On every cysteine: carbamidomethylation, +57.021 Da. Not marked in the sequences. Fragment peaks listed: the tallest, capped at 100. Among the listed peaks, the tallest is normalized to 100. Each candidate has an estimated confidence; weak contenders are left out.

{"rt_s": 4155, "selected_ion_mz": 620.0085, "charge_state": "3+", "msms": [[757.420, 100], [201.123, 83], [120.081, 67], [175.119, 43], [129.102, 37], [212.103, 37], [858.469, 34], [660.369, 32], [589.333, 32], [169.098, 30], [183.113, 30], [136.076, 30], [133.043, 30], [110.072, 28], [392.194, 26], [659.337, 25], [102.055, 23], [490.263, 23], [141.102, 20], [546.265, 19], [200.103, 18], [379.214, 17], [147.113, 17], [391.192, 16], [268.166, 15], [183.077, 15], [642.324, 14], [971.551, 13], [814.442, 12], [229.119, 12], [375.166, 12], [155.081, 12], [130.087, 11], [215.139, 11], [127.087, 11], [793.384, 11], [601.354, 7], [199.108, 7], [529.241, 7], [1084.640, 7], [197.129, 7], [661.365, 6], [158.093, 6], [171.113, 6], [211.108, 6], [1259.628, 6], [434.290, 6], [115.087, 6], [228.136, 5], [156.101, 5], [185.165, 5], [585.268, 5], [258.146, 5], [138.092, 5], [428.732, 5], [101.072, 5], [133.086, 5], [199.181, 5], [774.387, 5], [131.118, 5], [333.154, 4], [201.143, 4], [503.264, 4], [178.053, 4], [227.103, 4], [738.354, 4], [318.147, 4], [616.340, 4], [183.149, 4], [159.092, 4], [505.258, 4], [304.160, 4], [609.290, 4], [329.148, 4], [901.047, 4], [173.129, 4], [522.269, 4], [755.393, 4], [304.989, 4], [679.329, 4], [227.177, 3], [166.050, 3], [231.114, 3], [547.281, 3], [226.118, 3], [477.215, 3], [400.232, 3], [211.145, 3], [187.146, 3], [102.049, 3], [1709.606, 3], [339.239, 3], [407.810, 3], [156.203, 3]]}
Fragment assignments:
  175.119 y1+
  304.160 y2+
  391.192 y3+
  490.263 y4+
  589.333 y5+
  660.369 y6+
  757.420 y7+
  379.214 y7++
  858.469 y8+
  971.551 y9+
  1084.640 y10+
  229.119 b2+
  774.387 b6+
  158.093 y1-NH3+
  211.108 b2-H2O+
  585.268 b5-H2O+
  102.055 a1+
  201.123 a2+
  141.102 int PA-CO
  169.098 int PA
  171.113 int AV
  187.146 int IT-CO
  197.129 int VP
  199.108 int TP
  199.181 int LI-CO
  212.103 int PN
  215.139 int IT
  227.177 int LI
  268.166 int PAV
  375.166 int PNY
  546.265 int PNYK(carb)
  136.076 immonium Y
Shortlist: {"EVPNYK(carb)LITPAVVSER": "80%", "(carb)-EVPNYKLITPAVVSER": "20%"}
The doubt is over which residue is modified.
Taxon: Homo sapiens

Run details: In terms of species, the sample is from Homo sapiens. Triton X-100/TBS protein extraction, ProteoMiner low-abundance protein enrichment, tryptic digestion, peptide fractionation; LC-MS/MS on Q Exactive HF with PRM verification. Conditions of this sample: material: colon tissue; method: LC-MS/MS, Q Exactive HF. Proteins were proteolysed with trypsin. The experiment used HCD for fragmentation.